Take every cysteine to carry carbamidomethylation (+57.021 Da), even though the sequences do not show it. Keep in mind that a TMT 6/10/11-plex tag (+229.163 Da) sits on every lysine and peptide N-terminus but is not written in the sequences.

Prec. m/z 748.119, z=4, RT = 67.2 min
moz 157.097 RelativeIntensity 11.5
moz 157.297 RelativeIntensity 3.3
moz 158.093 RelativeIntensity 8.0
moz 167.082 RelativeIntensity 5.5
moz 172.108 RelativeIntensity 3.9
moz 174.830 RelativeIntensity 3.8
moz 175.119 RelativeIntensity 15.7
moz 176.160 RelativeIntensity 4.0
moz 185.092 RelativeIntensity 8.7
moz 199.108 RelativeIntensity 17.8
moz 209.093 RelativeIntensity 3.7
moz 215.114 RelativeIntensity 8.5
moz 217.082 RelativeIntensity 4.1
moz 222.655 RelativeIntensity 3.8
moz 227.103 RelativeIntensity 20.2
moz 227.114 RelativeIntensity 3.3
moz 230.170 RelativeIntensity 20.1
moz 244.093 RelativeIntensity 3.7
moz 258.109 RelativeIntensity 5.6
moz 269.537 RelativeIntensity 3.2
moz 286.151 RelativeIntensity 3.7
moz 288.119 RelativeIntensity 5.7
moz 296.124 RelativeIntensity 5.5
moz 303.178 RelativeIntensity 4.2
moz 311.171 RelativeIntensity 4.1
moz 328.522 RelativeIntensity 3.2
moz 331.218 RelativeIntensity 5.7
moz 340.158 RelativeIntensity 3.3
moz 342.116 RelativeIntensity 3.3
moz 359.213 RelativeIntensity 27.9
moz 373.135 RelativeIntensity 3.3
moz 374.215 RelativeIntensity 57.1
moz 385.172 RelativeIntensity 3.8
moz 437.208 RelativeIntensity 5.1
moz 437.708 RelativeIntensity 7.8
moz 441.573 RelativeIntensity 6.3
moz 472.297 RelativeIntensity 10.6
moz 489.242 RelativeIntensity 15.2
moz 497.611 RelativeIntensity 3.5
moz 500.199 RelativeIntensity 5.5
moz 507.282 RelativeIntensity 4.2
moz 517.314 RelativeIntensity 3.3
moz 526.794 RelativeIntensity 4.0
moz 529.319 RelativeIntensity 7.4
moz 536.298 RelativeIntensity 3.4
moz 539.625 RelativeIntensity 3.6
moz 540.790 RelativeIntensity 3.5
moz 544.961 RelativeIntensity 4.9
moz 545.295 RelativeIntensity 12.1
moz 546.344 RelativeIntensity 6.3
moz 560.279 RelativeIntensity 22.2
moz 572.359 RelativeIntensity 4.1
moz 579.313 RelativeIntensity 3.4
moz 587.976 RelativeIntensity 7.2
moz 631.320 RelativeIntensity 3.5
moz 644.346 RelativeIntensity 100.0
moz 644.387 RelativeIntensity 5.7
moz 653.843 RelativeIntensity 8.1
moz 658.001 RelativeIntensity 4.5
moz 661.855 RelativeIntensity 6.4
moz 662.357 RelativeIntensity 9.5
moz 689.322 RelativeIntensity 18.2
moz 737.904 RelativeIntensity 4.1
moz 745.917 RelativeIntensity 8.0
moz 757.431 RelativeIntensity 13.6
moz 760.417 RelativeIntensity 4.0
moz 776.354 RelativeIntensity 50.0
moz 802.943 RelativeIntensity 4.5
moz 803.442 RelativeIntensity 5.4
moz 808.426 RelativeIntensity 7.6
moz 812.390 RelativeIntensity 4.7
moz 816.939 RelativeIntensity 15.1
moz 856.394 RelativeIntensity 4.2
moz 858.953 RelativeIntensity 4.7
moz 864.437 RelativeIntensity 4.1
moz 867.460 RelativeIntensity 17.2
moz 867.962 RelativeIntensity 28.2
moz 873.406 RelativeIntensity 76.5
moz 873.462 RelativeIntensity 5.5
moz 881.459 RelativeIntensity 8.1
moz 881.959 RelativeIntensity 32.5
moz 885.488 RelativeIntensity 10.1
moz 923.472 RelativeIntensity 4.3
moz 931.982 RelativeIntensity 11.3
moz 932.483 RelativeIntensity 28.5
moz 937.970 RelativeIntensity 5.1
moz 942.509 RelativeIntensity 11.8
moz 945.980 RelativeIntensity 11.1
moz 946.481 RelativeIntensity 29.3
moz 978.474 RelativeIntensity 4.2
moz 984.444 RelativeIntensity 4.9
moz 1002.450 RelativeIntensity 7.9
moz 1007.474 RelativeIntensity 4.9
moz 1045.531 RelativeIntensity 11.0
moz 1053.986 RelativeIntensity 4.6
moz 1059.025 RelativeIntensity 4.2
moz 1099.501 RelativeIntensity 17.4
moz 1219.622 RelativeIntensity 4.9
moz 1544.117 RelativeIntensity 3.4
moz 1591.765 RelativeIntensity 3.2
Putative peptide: ELGDIQGHSRPVNEEPEPSEADAAGR
Match probability: 99%
Other possibilities: none
Mods: only the fixed ones; Chemical formula: C121[13C]4H198N37[15N]O47; Calculated mass: 2988.4376 Da; Explained intensity: 66%; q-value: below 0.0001; Source protein: Sperm antigen with calponin homology and coiled-coil domains 1 (Specc1, A0A0J9YTU3); Protein positions: 766-791; Precursor neutral mass: 2988.447 Da
Fragment assignments:
- 644.346: b4+
- 873.406: y9+
- 374.215: y4+
- 776.354: y8+
- 359.213: b1+
- 560.279: y6+
- 227.103: internal-EP
- 230.170: cleaved tag
- 689.322: y7+
- 199.108: internal-EP-CO
- 1099.501: y11+
- 175.119: y1+
- 489.242: y5+
- 816.939: b13++
- 757.431: b5+
- 942.509: b7+
- 157.097: internal-PS-CO
- 945.980: b15++
- 472.297: b2+
- 885.488: b6+
- 662.357: b10++ isotope
- 185.092: internal-PS
- 215.114: y2-NH3+
- 881.459: b14++
- 158.093: y1-NH3+
- 1002.450: y10+
- 808.426: b13-NH3++
- 529.319: b3+
- 587.976: b14+++
- 661.855: b10++
- 441.573: b10+++
- 288.119: internal-SEA
- 331.218: a1+
- 258.109: internal-ADA
- 167.082: internal-PS-H2O
- 500.199: internal-PSEAD
- 437.208: y9++
- 544.961: b13+++
- 984.444: y10-H2O+
- 303.178: y3+
- 1059.025: b17++
- 311.171: internal-PVN
- 217.082: internal-SE
- 385.172: internal-PSEA
- 286.151: y3-NH3+
- 209.093: internal-EP-H2O
- 244.093: internal-NE
- 373.135: internal-NEE

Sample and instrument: Sample origin: Mus musculus. The sample: material: spinal cord, Triton X-100 insoluble fraction; extract: 0.5% Triton X-100 insoluble fraction. The sample was digested using trypsin. The spectra were recorded on Orbitrap Fusion Lumos.